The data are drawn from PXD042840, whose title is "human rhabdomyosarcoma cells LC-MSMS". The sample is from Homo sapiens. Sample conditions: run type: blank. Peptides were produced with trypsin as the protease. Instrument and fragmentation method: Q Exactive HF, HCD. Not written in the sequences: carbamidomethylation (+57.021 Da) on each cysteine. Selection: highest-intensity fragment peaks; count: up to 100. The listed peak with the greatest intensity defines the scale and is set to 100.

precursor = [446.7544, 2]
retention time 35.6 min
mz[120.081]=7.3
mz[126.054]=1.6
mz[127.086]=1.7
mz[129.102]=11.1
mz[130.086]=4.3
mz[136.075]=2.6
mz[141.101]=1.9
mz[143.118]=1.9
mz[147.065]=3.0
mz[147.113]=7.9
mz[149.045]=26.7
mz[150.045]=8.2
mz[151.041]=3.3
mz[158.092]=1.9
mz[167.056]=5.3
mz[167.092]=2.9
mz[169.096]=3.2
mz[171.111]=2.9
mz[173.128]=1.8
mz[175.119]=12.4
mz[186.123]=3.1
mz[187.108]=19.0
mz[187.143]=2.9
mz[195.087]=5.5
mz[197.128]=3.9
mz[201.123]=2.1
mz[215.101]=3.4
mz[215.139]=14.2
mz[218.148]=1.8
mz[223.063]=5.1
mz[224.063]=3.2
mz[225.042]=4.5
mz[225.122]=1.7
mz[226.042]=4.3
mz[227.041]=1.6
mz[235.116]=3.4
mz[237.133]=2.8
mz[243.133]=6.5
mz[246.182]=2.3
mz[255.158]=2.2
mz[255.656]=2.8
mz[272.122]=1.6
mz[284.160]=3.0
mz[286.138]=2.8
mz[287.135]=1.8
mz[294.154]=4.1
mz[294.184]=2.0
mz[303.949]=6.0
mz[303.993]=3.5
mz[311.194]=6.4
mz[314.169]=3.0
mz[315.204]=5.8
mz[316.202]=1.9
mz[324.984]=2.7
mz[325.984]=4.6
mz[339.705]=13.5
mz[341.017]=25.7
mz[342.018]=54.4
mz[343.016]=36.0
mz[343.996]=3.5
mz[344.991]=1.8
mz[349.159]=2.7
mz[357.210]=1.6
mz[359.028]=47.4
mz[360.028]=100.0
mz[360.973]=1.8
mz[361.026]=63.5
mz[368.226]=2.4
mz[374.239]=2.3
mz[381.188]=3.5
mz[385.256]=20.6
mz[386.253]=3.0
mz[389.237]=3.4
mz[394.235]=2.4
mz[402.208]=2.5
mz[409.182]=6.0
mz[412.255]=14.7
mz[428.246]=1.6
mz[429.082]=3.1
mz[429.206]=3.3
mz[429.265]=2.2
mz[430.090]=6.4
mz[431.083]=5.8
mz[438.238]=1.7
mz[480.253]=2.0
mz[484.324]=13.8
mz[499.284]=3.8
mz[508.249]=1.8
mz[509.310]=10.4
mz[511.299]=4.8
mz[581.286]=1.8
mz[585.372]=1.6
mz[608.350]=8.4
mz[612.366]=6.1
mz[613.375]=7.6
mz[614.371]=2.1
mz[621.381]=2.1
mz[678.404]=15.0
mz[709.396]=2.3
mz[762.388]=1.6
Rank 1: DVGHVPIR
Conf.: high, 99%
PTMs: none; Elemental formula: C39H65N13O11; Error: +1.8 ppm; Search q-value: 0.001; From protein: Methionine aminopeptidase 2 (METAP2, P50579); Position in protein: 388-395; Species: Homo sapiens; Observed mass: 891.494 Da; Order not fixed by the main ion series: P6-I7
Peak labels:
y1-NH3 158.092
y1 175.119
a2 187.108
b2 215.101
b3 272.122
b6-H2O 2+ 294.154
y5 2+ 311.194
y6 2+ 339.705
y3-NH3 368.226
a4 381.188
y3 385.256
y7 2+ 389.237
b4 409.182
prec-NH3 2+ 438.238
a5 480.253
y4 484.324
b5 508.249
y5 621.381
y6 678.404